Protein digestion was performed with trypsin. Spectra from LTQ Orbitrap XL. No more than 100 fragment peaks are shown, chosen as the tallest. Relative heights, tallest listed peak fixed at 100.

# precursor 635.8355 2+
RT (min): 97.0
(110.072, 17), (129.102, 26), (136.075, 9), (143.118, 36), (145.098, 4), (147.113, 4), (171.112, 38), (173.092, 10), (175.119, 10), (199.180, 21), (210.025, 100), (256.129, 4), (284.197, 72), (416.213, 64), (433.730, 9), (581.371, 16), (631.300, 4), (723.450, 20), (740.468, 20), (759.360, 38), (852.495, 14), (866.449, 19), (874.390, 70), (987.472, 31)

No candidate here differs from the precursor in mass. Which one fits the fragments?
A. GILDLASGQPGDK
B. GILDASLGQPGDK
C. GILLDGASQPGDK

C

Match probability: 99%
Assignments: y(1) = 147.113; y(4) = 416.213; y(6) = 631.300; y(8) = 759.360; y(9) = 874.390; y(10) = 987.472; b(2) = 171.112; b(3) = 284.197; y(1)-H2O = 129.102; a(2) = 143.118